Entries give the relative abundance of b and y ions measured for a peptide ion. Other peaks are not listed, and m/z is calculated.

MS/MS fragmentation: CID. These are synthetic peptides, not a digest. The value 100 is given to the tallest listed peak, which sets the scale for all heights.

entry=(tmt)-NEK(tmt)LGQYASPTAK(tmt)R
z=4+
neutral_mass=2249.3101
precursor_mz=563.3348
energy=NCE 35
[175.119, 4.0] y1,
[344.213, 4.0] b1,
[401.261, 8.0] y5^2,
[415.760, 10.0] b3^2,
[436.580, 1.0] y10^3,
[444.777, 6.0] y6^2,
[472.302, 14.0] b4^2,
[473.256, 11.0] b2,
[474.275, 2.0] y11^3,
[480.295, 5.0] y7^2,
[500.813, 7.0] b5^2,
[532.377, 2.0] y2,
[564.843, 4.0] b6^2,
[593.361, 27.0] y12^3,
[603.414, 1.0] y3,
[625.856, 3.0] y9^2,
[636.375, 5.0] y13^3,
[646.374, 28.0] b7^2,
[654.367, 10.0] y10^2,
[681.893, 15.0] b8^2,
[692.740, 100.0] b13^3,
[704.462, 2.0] y4,
[710.909, 6.0] y11^2,
[725.409, 12.0] b9^2,
[801.514, 5.0] y5,
[824.459, 2.0] b11^2,
[859.978, 1.0] b12^2,
[888.546, 3.0] y6,
[889.538, 2.0] y12^2,
[959.584, 5.0] y7
//

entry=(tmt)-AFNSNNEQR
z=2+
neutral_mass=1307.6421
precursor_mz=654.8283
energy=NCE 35
[273.635, 9.0] y4^2,
[301.207, 14.0] b1,
[303.178, 59.0] y2,
[330.657, 3.0] y5^2,
[374.173, 1.0] y6^2,
[431.194, 3.0] y7^2,
[432.220, 4.0] y3,
[448.276, 19.0] b2,
[504.728, 6.0] y8^2,
[546.263, 8.0] y4,
[562.319, 21.0] b3,
[649.351, 6.0] b4,
[660.306, 2.0] y5,
[747.338, 13.0] y6,
[763.394, 12.0] b5,
[861.381, 19.0] y7,
[877.437, 16.0] b6,
[1006.479, 100.0] b7,
[1008.449, 35.0] y8,
[1134.538, 34.0] b8
//

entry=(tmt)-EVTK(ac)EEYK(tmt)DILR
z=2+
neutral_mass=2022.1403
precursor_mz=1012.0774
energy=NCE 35
[288.203, 1.0] y2,
[359.213, 41.0] b1,
[401.287, 75.0] y3,
[458.281, 31.0] b2,
[516.314, 17.0] y4,
[518.821, 2.0] y6^2,
[559.329, 21.0] b3,
[575.795, 3.0] b7^2,
[583.343, 4.0] y7^2,
[647.864, 1.0] y8^2,
[729.434, 24.0] b4,
[732.917, 8.0] y9^2,
[754.424, 15.0] b8^2,
[783.440, 13.0] y10^2,
[811.938, 100.0] b9^2,
[832.975, 80.0] y11^2,
[858.477, 57.0] b5,
[868.480, 48.0] b10^2,
[873.572, 20.0] y5,
[925.022, 40.0] b11^2,
[987.520, 49.0] b6,
[1036.635, 58.0] y6,
[1150.583, 13.0] b7,
[1165.678, 47.0] y7,
[1294.720, 37.0] y8,
[1464.826, 18.0] y9,
[1507.841, 15.0] b8,
[1565.874, 30.0] y10,
[1622.868, 86.0] b9,
[1664.942, 24.0] y11,
[1735.952, 6.0] b10,
[1849.036, 23.0] b11
//

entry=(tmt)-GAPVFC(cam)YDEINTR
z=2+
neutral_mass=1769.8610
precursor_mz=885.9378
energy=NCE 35
[276.167, 2.0] y2,
[287.192, 14.0] b1,
[358.229, 35.0] b2,
[390.210, 3.0] y3,
[455.282, 4.0] b3,
[503.294, 27.0] y4,
[554.350, 28.0] b4,
[632.336, 100.0] y5,
[701.418, 20.0] b5,
[707.327, 3.0] y11^2,
[747.363, 9.0] y6,
[861.449, 15.0] b6,
[910.427, 12.0] y7,
[1024.512, 11.0] b7,
[1070.457, 18.0] y8,
[1139.539, 97.0] b8,
[1217.526, 27.0] y9,
[1268.582, 28.0] b9,
[1316.594, 3.0] y10,
[1381.666, 12.0] b10,
[1413.647, 72.0] y11,
[1484.684, 6.0] y12,
[1495.709, 7.0] b11,
[1596.757, 4.0] b12
//

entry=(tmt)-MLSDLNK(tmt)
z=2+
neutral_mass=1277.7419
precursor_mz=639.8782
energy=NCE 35
[359.718, 3.0] y4^2,
[361.211, 33.0] b1,
[376.276, 16.0] y1,
[474.295, 23.0] b2,
[490.319, 16.0] y2,
[561.327, 16.0] b3,
[603.403, 97.0] y3,
[676.354, 100.0] b4,
[718.430, 15.0] y4,
[789.438, 12.0] b5,
[805.462, 40.0] y5,
[903.481, 12.0] b6,
[918.546, 40.0] y6
//

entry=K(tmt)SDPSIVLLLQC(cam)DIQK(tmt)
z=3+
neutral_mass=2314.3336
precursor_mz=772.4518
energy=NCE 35
[280.666, 1.7] b3^2,
[376.276, 52.5] y1,
[429.250, 3.4] b6^2,
[445.297, 5.1] b2,
[478.784, 15.3] b7^2,
[504.334, 42.4] y2,
[510.771, 6.8] y6^2,
[535.326, 45.8] b8^2,
[560.324, 13.6] b3,
[567.313, 8.5] y7^2,
[591.868, 83.1] b9^2,
[617.418, 13.6] y3,
[623.855, 6.8] y8^2,
[648.410, 76.3] b10^2,
[657.377, 1.7] b4,
[680.397, 20.3] y9^2,
[712.440, 15.3] b11^2,
[729.931, 13.6] y10^2,
[732.445, 37.3] y4,
[744.409, 23.7] b5,
[786.473, 5.1] y11^2,
[792.455, 28.8] b12^2,
[849.969, 30.5] b13^2,
[857.493, 10.2] b6,
[878.516, 8.5] y13^2,
[892.476, 52.5] y5,
[906.511, 71.2] b14^2,
[936.029, 1.7] y14^2,
[956.561, 13.6] b7,
[970.540, 100.0] b15^2,
[979.545, 16.9] y15^2,
[1020.535, 33.9] y6,
[1069.646, 11.9] b8,
[1133.619, 13.6] y7,
[1182.729, 11.9] b9,
[1246.703, 5.1] y8,
[1295.814, 6.8] b10,
[1359.787, 1.7] y9,
[1423.872, 1.7] b11
//

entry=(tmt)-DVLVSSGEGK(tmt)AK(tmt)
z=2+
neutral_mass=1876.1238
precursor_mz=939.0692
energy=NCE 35
[345.197, 35.0] b1,
[376.276, 15.0] y1,
[444.266, 36.0] b2,
[447.313, 13.0] y2,
[557.350, 70.0] b3,
[567.848, 5.0] y7^2,
[611.364, 9.0] y8^2,
[656.418, 52.0] b4,
[660.898, 10.0] y9^2,
[715.916, 12.0] b10^2,
[717.440, 15.0] y10^2,
[743.450, 24.0] b5,
[751.435, 15.0] b11^2,
[766.974, 100.0] y11^2,
[804.571, 8.0] y3,
[830.482, 15.0] b6,
[861.592, 90.0] y4,
[887.504, 8.0] b7,
[990.635, 8.0] y5,
[1016.546, 30.0] b8,
[1047.656, 30.0] y6,
[1073.568, 6.0] b9,
[1134.688, 32.0] y7,
[1221.720, 88.0] y8,
[1320.789, 29.0] y9,
[1430.826, 9.0] b10,
[1433.873, 20.0] y10,
[1501.863, 10.0] b11,
[1532.941, 10.0] y11
//

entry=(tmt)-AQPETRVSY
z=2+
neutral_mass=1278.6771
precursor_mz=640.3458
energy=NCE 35
[269.113, 4.0] y2,
[301.207, 21.0] b1,
[426.217, 2.0] y7^2,
[429.266, 50.0] b2,
[456.759, 32.0] b6^2,
[506.293, 7.0] b7^2,
[524.283, 2.0] y4,
[526.319, 3.0] b3,
[549.809, 20.0] b8^2,
[625.330, 100.0] y5,
[655.361, 78.0] b4,
[754.373, 2.0] y6,
[756.409, 6.0] b5,
[851.426, 55.0] y7,
[979.484, 15.0] y8
//

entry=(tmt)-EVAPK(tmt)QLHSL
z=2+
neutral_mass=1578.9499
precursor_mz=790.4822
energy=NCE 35
[356.193, 5.0] y3,
[359.213, 19.0] b1,
[458.281, 22.0] b2,
[469.277, 2.0] y4,
[492.318, 3.0] b5^2,
[526.327, 2.0] y7^2,
[529.318, 29.0] b3,
[556.347, 18.0] b6^2,
[561.845, 2.0] y8^2,
[597.336, 1.0] y5,
[611.379, 3.0] y9^2,
[612.889, 28.0] b7^2,
[681.419, 100.0] b8^2,
[724.935, 35.0] b9^2,
[954.593, 3.0] y6,
[983.629, 4.0] b5,
[1051.646, 40.0] y7,
[1111.688, 7.0] b6,
[1122.683, 20.0] y8,
[1221.752, 13.0] y9,
[1224.772, 13.0] b7
//